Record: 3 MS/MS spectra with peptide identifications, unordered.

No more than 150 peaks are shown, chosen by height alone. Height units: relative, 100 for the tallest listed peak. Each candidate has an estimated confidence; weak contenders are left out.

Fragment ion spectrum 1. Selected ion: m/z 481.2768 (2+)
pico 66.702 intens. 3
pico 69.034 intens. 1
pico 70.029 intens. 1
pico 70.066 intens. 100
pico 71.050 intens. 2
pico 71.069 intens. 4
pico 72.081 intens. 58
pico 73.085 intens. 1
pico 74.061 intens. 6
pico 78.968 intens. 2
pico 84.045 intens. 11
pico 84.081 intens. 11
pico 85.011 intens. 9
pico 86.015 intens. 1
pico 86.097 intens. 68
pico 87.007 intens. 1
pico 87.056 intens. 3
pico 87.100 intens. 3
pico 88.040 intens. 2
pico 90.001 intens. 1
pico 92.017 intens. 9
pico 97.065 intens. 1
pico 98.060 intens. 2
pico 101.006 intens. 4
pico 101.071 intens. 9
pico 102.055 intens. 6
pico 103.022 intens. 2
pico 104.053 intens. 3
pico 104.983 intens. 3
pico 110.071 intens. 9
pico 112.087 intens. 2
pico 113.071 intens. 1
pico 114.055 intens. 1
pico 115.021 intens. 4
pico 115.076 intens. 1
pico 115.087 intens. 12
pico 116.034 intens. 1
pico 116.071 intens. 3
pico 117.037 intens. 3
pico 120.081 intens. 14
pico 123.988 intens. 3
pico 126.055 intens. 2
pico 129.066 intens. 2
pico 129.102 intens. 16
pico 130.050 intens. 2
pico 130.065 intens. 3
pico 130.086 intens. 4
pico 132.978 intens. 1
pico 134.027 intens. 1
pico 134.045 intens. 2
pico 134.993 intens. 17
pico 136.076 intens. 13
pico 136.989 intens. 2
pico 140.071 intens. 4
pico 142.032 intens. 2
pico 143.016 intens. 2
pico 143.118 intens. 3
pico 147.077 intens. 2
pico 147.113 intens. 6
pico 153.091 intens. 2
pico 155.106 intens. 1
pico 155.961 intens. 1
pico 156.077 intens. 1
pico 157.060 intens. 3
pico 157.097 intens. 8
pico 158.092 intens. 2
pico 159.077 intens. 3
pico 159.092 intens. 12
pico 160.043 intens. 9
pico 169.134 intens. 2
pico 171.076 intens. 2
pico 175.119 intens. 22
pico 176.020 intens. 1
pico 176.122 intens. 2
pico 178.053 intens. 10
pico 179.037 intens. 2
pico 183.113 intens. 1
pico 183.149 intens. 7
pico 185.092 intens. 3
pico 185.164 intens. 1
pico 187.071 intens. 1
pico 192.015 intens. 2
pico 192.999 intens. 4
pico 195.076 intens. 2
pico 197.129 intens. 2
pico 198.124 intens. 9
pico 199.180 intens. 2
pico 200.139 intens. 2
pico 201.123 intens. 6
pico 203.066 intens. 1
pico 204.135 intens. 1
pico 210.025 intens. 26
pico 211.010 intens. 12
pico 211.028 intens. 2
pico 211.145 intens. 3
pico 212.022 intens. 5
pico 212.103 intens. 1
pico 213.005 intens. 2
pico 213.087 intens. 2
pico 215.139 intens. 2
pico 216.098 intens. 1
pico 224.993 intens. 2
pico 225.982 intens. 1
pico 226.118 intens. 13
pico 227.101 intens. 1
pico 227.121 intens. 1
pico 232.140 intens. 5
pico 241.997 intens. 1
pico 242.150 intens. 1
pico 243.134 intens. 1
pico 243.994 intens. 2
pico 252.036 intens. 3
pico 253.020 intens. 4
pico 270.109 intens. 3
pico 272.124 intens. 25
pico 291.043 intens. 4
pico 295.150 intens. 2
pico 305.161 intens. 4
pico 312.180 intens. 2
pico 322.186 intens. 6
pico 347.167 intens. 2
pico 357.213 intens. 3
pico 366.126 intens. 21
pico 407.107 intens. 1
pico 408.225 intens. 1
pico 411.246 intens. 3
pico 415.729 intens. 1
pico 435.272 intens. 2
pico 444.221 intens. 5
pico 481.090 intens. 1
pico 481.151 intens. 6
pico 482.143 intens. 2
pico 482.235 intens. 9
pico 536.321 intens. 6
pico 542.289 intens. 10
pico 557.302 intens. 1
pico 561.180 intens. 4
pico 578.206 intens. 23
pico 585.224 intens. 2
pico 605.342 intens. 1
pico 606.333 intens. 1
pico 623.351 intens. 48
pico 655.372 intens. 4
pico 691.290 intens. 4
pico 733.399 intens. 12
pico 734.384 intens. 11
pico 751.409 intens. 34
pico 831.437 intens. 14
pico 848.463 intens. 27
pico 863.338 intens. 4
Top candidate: LPQSTLFR
Probability correct: 0.99
Mass error: -0.2 ppm; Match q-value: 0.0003; Measured neutral mass: 960.539 Da; Peptide ends: one end was not made by the enzyme
Labelled peaks: {"175.119": "y1", "322.186": "y2", "435.272": "y3", "536.321": "y4", "623.351": "y5", "312.180": "y5++", "751.409": "y6", "848.463": "y7", "211.145": "b2", "158.092": "y1-NH3", "305.161": "y2-NH3", "605.342": "y5-H2O", "733.399": "y6-H2O", "734.384": "y6-NH3", "831.437": "y7-NH3", "415.729": "y7-H2O++", "408.225": "b4-H2O", "183.149": "a2", "197.129": "int. TL-H2O", "198.124": "int. PQ-CO", "215.139": "int. TL", "216.098": "int. QS", "226.118": "int. PQ", "70.066": "P immonium", "74.061": "T immonium", "84.045": "Q-NH3 immonium", "86.097": "L/I immonium", "101.071": "Q immonium", "112.087": "R-NH3 immonium", "120.081": "F immonium", "71.069": "P immonium M+1", "87.100": "L/I immonium M+1", "176.122": "y1 M+1", "227.121": "int. PQ M+1"}

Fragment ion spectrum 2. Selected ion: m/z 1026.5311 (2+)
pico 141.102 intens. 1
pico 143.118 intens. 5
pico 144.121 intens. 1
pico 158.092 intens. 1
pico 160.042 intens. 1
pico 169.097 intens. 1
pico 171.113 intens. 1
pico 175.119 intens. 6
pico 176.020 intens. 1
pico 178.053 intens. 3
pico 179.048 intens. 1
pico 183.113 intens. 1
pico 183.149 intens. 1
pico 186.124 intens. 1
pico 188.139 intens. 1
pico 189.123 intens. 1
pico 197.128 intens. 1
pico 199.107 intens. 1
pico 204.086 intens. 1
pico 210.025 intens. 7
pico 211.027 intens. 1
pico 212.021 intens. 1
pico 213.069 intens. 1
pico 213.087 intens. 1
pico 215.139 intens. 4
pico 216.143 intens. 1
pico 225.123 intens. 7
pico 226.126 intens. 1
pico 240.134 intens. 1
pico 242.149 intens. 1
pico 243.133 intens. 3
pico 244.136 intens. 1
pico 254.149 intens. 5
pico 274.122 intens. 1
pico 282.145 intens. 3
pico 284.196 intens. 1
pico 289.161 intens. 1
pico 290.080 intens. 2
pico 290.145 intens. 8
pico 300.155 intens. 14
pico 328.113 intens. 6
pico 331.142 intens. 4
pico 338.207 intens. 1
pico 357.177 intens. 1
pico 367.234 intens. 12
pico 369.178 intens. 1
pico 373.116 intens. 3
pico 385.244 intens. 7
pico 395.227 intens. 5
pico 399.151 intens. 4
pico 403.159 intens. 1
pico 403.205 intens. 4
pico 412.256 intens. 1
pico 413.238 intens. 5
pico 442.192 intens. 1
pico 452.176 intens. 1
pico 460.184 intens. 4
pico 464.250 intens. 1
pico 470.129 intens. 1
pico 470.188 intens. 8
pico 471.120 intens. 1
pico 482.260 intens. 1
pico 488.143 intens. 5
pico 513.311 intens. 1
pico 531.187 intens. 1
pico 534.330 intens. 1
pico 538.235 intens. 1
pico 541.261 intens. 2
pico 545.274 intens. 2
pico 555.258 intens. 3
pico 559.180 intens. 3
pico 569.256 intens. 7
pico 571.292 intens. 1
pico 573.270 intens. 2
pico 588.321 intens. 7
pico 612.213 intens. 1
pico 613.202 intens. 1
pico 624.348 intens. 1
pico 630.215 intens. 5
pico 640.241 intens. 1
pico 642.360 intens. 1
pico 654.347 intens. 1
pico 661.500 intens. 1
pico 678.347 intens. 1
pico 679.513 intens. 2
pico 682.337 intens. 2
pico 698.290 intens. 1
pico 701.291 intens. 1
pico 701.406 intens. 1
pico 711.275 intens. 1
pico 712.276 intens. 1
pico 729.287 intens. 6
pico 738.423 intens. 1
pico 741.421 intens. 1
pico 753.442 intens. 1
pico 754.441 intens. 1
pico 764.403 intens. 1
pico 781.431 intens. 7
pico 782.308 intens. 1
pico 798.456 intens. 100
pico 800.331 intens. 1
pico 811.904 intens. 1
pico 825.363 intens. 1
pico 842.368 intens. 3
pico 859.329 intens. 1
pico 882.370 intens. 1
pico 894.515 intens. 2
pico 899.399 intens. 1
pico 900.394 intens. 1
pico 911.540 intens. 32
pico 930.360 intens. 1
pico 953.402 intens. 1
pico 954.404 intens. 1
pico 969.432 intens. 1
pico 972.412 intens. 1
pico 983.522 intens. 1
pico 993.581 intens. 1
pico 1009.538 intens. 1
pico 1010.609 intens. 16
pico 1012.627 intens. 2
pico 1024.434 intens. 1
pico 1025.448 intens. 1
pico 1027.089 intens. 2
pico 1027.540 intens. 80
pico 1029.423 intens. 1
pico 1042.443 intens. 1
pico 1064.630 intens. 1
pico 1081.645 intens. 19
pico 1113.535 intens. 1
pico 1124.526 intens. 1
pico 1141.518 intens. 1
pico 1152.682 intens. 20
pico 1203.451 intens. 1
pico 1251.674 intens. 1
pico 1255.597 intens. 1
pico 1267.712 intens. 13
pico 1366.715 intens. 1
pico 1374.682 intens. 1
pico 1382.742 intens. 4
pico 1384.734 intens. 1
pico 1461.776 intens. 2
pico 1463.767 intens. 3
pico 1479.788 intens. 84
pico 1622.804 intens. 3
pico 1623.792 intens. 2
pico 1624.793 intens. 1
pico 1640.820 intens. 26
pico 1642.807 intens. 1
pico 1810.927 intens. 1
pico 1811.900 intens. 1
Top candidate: ELGIC[Carbamidomethyl]PDDAAVIPIK[Carbamidomethyl]NNR
Probability correct: 0.90
Mass error: +0.3 ppm; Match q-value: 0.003; Measured neutral mass: 2051.048 Da
Labelled peaks: {"175.119": "y1", "289.161": "y2", "403.205": "y3", "588.321": "y4", "701.406": "y5", "798.456": "y6", "911.540": "y7", "1010.609": "y8", "1081.645": "y9", "1152.682": "y10", "1267.712": "y11", "1382.742": "y12", "1479.788": "y13", "243.133": "b2", "300.155": "b3", "413.238": "b4", "573.270": "b5", "1042.443": "b10", "1141.518": "b11", "158.092": "y1-NH3", "571.292": "y4-NH3", "781.431": "y6-NH3", "894.515": "y7-NH3", "993.581": "y8-NH3", "1461.776": "y13-H2O", "1622.804": "y14-NH3", "811.904": "y14-NH3++", "225.123": "b2-H2O", "282.145": "b3-H2O", "395.227": "b4-H2O", "555.258": "b5-H2O", "882.370": "b8-H2O", "953.402": "b9-H2O", "1024.434": "b10-H2O", "215.139": "a2", "385.244": "a4", "545.274": "a5", "143.118": "int. LG-CO", "171.113": "int. LG", "213.087": "int. PD", "242.149": "int. AAV", "274.122": "int. IC[Carbamidomethyl]", "284.196": "int. LGI", "328.113": "int. PDD", "331.142": "int. GIC[Carbamidomethyl]", "357.177": "int. DAAV", "373.116": "int. C[Carbamidomethyl]PD", "399.151": "int. PDDA", "470.188": "int. PDDAA", "488.143": "int. C[Carbamidomethyl]PDD", "569.256": "int. PDDAAV", "624.348": "int. PIK[Carbamidomethyl]NN", "144.121": "int. LG-CO M+1", "216.143": "a2 M+1", "226.126": "b2-H2O M+1", "244.136": "b2 M+1"}

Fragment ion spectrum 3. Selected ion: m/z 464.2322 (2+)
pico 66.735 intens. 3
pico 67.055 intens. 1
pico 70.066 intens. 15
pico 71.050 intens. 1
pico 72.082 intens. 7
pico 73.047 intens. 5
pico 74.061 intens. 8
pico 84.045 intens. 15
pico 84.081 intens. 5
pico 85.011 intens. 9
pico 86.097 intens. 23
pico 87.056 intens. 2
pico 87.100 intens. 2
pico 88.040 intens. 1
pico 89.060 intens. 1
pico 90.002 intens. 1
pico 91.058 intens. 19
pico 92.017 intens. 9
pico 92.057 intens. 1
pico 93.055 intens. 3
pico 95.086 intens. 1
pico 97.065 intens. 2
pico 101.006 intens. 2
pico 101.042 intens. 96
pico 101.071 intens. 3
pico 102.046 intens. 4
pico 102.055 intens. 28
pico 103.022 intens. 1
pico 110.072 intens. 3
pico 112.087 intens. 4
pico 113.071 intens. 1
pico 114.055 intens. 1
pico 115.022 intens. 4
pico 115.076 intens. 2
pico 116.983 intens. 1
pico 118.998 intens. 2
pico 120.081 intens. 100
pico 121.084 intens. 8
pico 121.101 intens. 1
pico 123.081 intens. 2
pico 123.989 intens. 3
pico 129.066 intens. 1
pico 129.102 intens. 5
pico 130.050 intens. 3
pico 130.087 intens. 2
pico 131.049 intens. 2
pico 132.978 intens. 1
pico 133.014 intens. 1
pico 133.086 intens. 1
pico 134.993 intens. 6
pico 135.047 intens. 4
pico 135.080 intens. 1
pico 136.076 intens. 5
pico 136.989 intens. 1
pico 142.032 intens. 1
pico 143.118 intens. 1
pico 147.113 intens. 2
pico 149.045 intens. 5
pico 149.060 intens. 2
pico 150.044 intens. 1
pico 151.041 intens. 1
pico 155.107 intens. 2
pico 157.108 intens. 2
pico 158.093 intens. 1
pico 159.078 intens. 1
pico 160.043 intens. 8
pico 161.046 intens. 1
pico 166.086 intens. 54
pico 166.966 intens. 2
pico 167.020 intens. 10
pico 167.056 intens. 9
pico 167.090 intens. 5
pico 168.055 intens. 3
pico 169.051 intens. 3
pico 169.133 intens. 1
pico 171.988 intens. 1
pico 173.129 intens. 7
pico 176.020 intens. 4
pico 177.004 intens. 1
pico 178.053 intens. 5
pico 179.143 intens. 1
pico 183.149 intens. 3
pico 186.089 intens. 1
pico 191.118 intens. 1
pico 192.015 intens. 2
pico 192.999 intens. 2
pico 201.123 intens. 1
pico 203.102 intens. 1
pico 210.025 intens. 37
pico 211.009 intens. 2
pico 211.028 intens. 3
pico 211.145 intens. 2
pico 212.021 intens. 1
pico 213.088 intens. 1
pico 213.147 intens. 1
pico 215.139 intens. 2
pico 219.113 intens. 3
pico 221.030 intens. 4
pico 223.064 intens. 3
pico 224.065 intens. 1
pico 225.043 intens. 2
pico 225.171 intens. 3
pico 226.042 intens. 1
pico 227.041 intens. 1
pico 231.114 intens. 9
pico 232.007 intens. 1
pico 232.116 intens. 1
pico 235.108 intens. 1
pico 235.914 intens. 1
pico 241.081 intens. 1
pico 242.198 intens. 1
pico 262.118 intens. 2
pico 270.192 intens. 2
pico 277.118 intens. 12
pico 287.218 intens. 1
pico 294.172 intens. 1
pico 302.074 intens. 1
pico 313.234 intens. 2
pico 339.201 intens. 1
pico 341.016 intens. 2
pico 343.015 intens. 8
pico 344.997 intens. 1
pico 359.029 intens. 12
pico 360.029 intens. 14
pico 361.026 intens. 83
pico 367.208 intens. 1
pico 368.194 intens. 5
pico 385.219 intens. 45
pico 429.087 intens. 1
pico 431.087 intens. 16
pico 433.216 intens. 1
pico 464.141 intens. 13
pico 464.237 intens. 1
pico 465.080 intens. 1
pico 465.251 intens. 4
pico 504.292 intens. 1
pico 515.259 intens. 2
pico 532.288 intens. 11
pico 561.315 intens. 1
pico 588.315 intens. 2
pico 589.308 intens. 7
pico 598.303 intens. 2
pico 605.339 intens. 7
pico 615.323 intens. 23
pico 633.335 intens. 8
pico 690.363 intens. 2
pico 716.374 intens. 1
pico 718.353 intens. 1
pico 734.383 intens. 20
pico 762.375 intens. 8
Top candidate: RLDFTEF
Probability correct: 0.90
Mass error: +0.1 ppm; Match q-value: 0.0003; Measured neutral mass: 926.450 Da; Peptide ends: one end was not made by the enzyme
Labelled peaks: {"166.086": "y1", "270.192": "b2", "385.219": "b3", "532.288": "b4", "633.335": "b5", "762.375": "b6", "277.118": "y2-H2O", "367.208": "b3-H2O", "368.194": "b3-NH3", "515.259": "b4-NH3", "615.323": "b5-H2O", "242.198": "a2", "504.292": "a4", "605.339": "a5", "734.383": "a6", "74.061": "T immonium", "84.045": "E-H2O immonium", "86.097": "L/I immonium", "88.040": "D immonium", "102.055": "E immonium", "112.087": "R-NH3 immonium", "120.081": "F immonium", "87.100": "L/I immonium M+1", "121.084": "F immonium M+1"}

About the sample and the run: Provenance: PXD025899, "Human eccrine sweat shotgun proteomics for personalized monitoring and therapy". The sample originates from Homo sapiens. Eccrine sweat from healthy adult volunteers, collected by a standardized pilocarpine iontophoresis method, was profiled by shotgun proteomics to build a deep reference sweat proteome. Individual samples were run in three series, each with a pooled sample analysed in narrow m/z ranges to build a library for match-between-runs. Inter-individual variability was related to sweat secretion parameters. The peptides come from proteins digested with trypsin. The instrument was Q Exactive Plus. The peak lists were processed by MaxQuant, which moves fragments of known charge to their 1+ m/z.